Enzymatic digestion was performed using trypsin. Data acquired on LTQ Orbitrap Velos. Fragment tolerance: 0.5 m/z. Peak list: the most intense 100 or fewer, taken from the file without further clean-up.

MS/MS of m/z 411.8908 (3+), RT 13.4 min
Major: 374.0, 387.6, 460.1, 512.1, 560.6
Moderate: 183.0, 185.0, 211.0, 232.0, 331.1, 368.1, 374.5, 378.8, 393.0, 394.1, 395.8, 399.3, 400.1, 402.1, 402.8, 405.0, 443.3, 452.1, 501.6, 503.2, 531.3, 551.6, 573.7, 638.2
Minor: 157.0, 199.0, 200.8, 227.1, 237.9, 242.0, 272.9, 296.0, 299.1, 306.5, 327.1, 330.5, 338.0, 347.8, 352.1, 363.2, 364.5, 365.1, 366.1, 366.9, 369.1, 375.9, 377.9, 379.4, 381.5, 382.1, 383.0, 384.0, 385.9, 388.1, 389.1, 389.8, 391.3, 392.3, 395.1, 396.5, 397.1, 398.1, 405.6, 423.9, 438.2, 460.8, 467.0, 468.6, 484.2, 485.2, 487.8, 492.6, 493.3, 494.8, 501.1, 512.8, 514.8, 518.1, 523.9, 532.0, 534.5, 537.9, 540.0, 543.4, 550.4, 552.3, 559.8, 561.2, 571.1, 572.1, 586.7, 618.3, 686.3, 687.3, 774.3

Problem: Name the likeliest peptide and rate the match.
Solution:
* LPSKNYAEVGR (prob. 0.99)

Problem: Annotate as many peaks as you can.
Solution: 560.6 y10++; 512.1 y9++; 387.6 b7++; 460.1 y4+; 503.2 y9-H2O++; 331.1 y3+; 405.0 y7++; 452.1 b8++; 501.6 b9++; 378.8 b7-H2O++; 211.0 b2+; 374.5 y10+++; 531.3 y5+; 232.0 y2+; 352.1 b6++; 347.8 y6++

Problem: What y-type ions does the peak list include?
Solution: y2, y3, y4, y5, y6, y7, y9 and y10.

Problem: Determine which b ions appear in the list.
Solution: b2, b6, b7, b8 and b9.

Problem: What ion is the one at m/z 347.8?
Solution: Identity of m/z 347.8: y6++ - the last 6 residues (YAEVGR), charge 2+.